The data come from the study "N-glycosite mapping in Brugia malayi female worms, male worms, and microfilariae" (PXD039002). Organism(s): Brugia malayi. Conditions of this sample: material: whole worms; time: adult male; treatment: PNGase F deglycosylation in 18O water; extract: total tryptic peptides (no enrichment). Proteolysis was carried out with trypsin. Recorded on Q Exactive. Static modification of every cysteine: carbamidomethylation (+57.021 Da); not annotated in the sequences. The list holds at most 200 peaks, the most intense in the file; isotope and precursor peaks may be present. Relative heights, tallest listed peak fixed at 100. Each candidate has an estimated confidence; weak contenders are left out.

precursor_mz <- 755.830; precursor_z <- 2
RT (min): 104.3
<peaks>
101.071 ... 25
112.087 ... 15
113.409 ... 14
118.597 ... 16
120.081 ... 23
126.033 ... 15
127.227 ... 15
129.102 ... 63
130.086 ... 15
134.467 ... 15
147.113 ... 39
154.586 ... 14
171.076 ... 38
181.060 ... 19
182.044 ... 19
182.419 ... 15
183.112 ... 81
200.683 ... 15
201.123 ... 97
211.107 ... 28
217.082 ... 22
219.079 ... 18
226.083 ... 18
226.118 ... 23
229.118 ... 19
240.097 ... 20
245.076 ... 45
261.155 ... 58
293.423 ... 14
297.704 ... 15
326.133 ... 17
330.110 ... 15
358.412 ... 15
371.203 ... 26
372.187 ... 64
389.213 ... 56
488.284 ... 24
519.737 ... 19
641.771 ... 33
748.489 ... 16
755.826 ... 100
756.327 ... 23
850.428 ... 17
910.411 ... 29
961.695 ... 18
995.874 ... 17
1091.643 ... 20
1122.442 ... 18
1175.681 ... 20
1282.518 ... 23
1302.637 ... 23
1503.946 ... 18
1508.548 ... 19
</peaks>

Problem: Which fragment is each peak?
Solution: 101.071 = imm Q | 129.102 = y1-18 | 130.086 = y1-17 | 147.113 = y1 | 201.123 = a2 | 211.107 = b2-18 | 217.082 = internal DE-28 | 229.118 = b2 | 245.076 = internal DE | 261.155 = y2 | 326.133 = b3-18 | 371.203 = y3-18 | 372.187 = y3-17 | 389.213 = y3 | 488.284 = y4 | 519.737 = y8^2 | 641.771 = y10^2 | 755.826 = p^2 | 756.327 = p^2 13C | 910.411 = y7 | 1122.442 = b9

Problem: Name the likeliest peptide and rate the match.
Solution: EVDEQM(+15.99)M(+15.99)QVQNK (0.99)

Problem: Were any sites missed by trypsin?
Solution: None present.

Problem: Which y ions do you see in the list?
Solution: y1, y2, y3, y4, y7, y8 and y10.